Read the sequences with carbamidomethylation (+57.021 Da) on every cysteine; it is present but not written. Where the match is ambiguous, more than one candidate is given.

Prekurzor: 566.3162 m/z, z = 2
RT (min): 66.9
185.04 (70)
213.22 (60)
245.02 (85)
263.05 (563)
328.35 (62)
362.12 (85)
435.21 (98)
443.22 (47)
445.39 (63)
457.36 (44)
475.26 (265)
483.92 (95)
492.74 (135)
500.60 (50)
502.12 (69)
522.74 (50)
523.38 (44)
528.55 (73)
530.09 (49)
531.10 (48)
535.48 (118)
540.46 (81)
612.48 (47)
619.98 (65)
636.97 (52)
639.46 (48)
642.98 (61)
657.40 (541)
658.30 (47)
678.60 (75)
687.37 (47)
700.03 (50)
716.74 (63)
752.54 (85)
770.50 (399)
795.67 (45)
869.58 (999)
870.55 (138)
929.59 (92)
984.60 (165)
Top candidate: TTNKIVLVDE (99%)
Modifications: none
Formula: C49H86N12O18
Monoisotopic mass: 1130.6183 Da
Precursor mass error: -0.4 ppm
Matched intensity: 78%
Backbone bonds with an ion: 6 of 9
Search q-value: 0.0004
Species: Schizosaccharomyces pombe
Order taken from the database: N3-K4, I5-V6
Assignments: 185.04 (b2-H2O) | 245.02 (y2-H2O) | 263.05 (y2) | 362.12 (y3) | 435.21 (b8++) | 445.39 (b4) | 475.26 (y4) | 483.92 (b9-H2O++) | 492.74 (b9++) | 540.46 (b5-H2O) | 639.46 (b6-H2O) | 657.40 (b6) | 658.30 (b6 13C) | 687.37 (y6) | 752.54 (b7-H2O) | 770.50 (b7) | 869.58 (b8) | 870.55 (b8 13C) | 929.59 (y8) | 984.60 (b9)

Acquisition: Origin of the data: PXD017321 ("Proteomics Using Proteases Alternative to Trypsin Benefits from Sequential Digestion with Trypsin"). The sample derives from Schizosaccharomyces pombe OY26. Sample details: strain: oy26; material: whole cell lysate; extract: in-gel digest with GluC. The protease here was Glu-C. The mass spectrometer used was LTQ Orbitrap Elite, with CID as the fragmentation method. MS2 resolution: low (0.5 m/z tolerance).